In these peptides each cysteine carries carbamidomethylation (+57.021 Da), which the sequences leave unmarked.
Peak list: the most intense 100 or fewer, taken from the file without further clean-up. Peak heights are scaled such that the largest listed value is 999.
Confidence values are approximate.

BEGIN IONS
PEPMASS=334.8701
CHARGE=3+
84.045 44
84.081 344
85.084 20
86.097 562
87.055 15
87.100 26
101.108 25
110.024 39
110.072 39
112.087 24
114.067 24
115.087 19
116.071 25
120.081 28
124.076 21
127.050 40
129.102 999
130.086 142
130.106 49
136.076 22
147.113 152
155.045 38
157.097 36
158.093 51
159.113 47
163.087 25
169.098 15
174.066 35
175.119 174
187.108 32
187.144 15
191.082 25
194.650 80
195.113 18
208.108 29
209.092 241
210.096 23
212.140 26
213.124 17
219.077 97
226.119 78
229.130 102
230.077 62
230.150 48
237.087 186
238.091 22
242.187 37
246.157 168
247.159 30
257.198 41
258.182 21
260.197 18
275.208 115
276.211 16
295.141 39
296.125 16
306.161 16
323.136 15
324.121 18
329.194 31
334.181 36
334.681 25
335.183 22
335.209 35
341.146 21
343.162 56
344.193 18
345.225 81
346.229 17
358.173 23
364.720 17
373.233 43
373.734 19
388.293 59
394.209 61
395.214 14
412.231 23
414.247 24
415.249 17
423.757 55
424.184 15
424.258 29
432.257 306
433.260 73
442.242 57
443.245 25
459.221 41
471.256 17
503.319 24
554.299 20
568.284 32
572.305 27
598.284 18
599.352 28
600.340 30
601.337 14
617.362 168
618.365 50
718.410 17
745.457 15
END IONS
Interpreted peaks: 84.081 (immonium K-NH3) | 85.084 (immonium K-NH3 isotope) | 86.097 (immonium L/I) | 87.100 (immonium L/I isotope) | 101.108 (immonium K) | 112.087 (immonium R-NH3) | 158.093 (y1-NH3) | 175.119 (y1) | 229.130 (y2-NH3) | 230.150 (a2) | 246.157 (y2) | 247.159 (y2 isotope) | 329.194 (precursor-NH3^3) | 345.225 (y3) | 346.229 (y3 isotope) | 364.720 (y7-NH3^2) | 373.233 (y7^2) | 373.734 (y7^2 isotope) | 414.247 (y4-H2O) | 432.257 (y4) | 433.260 (y4 isotope) | 745.457 (y7)
Proposed peptide: (ac)-KSISISVAR, probability 99%
Mods: acetylation on the N-terminus; Monoisotopic mass: 1001.5869 Da; Precursor error: +1.5 ppm; Matched intensity: 34%; Measured neutral mass: 1001.588 Da; Order not shown by the fragments: K1-S2, I3-I5

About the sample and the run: The sample was sourced from Borreliella burgdorferi.